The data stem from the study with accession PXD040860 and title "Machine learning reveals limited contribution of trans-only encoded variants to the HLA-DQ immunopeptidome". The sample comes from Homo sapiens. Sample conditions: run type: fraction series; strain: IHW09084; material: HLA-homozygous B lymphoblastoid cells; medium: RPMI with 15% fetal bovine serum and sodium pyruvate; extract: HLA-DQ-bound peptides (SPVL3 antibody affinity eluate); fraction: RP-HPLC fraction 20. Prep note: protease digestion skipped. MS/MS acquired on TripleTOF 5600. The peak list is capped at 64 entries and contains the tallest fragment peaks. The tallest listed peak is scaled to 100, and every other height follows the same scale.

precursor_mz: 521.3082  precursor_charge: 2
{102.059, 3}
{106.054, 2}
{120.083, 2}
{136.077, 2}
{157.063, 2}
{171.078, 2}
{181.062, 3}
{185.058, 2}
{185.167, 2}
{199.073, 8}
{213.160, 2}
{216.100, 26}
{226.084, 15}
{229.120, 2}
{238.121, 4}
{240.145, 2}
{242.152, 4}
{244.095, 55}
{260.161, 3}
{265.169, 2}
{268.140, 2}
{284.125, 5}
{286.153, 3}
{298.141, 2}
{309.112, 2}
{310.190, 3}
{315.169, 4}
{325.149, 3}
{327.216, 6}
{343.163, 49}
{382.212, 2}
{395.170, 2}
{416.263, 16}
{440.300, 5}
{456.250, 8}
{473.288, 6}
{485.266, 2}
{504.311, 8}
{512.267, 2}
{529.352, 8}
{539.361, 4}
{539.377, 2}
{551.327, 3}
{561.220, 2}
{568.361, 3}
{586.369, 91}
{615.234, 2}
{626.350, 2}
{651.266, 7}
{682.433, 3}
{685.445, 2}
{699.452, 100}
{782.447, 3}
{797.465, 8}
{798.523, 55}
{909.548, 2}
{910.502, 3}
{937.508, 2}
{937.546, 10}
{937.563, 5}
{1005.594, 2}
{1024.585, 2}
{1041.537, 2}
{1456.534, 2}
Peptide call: NEVIGIRQL 99%
Modifications: none; Molecular formula: C45H80N14O14; Theoretical neutral mass: 1040.5978 Da; Mass error: +3.8 ppm; Observed mass: 1040.602 Da; Order not fixed by the main ion series: N1-E2
Identified fragments:
699.45,y6
586.37,y5
798.52,y7
244.10,b2
343.16,b3
216.10,a2
416.26,y3
226.08,b2-H2O
456.25,b4
529.35,y4
327.22,GIR internal
440.30,IGIR internal
315.17,a3
242.15,y2-H2O
910.50,b8
325.15,b3-H2O
782.45,b7
682.43,y6-NH3
260.16,y2
909.55,y8-H2O
626.35,b6
185.17,VI-CO internal
229.12,EV internal
213.16,VI internal